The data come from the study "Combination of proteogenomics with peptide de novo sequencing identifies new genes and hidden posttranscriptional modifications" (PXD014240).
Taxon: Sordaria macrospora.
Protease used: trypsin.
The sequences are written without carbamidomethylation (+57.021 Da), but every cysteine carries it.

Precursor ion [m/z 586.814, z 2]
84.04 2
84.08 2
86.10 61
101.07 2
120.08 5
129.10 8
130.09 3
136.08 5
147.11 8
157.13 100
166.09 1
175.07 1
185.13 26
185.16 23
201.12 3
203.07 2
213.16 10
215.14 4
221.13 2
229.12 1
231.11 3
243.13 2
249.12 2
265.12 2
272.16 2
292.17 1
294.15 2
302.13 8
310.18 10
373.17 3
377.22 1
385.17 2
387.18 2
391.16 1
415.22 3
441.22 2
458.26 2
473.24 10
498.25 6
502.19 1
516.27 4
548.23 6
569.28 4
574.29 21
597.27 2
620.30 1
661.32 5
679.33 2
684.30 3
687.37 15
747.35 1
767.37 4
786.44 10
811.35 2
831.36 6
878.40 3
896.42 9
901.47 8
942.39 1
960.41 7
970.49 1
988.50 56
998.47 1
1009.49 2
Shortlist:
1. AISDVITYYK: 99%
Modifications: none; Intensity explained: 73%; Bonds covered: 8 of 9; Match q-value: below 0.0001; Taxon: Sordaria macrospora; Residues whose order the peaks leave open: A1-I2
Matched peaks: 147.11 [y1]; 310.18 [y2]; 473.24 [y3]; 574.29 [y4]; 687.37 [y5]; 786.44 [y6]; 901.47 [y7]; 988.50 [y8]; 185.13 [b2]; 272.16 [b3]; 387.18 [b4]; 129.10 [y1-H2O]; 130.09 [y1-NH3]; 292.17 [y2-H2O]; 970.49 [y8-H2O]; 157.13 [a2]; 175.07 [internal SD-CO]; 201.12 [internal IS]; 203.07 [internal SD]; 215.14 [internal IT]; 265.12 [internal TY]; 302.13 [internal SDV]; 415.22 [internal ISDV]; 84.08 [K-NH3 immonium]; 86.10 [L/I immonium]; 136.08 [Y immonium]
Another precursor seems to contribute: VLEFDQFM[+15.9949]K/2 at m/z 586.79, with 213.16 [b2]; 294.15 [y2]; 441.22 [y3]; 569.28 [y4]; 684.30 [y5]; 960.41 [y7]